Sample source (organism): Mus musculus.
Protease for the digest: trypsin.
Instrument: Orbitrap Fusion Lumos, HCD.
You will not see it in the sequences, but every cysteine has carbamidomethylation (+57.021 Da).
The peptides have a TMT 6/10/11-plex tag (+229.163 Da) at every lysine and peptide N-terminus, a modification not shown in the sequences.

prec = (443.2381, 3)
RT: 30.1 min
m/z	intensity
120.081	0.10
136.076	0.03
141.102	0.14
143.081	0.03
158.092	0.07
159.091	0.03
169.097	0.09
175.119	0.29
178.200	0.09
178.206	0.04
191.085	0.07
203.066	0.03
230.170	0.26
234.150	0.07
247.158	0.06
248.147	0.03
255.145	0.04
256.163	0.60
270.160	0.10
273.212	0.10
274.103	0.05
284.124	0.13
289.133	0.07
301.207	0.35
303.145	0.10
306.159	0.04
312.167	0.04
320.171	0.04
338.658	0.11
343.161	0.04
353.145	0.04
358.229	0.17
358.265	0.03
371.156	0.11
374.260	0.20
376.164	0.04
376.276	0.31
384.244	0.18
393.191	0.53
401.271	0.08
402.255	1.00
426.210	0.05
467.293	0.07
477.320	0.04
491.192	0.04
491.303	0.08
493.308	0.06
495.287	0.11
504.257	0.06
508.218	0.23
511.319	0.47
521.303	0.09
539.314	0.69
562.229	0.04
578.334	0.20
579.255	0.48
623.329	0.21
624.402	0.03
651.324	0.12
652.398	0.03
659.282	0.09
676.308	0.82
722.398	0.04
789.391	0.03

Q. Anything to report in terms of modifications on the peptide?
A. No, none to report.

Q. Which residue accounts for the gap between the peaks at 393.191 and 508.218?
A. The gap comes to 115.027. The residue that fits is aspartate (D), residue mass 115.027.

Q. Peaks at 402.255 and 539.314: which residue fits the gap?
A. For a gap of 137.059, the match is histidine (H), with residue mass 137.059.

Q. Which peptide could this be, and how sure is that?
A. ATHLPADSMR
Reliability: very strong, 99%

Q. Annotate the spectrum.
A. internal-PA-CO at 141.102, y1-NH3 at 158.092, internal-PA at 169.097, y1 at 175.119, internal-DS at 203.066, intact tag at 230.170, b3²⁺ at 270.160, a1 at 273.212, internal-ADS at 274.103, internal-PAD at 284.124, y2-NH3 at 289.133, b1 at 301.207, y2 at 306.159, y6²⁺ at 338.658, internal-PADS at 371.156, a2 at 374.260, y3-NH3 at 376.164, b2-H2O at 384.244, y3 at 393.191, b2 at 402.255, y4-NH3 at 491.192, y4 at 508.218, a3 at 511.319, b3-H2O at 521.303, b3 at 539.314, y5-NH3 at 562.229, y5 at 579.255, a4 at 624.402, b4 at 652.398, y6-NH3 at 659.282, y6 at 676.308, y7 at 789.391

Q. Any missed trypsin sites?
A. The peptide contains none.

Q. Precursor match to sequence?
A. Taking 443.2378 as the calculated m/z, the error equals +0.6 ppm.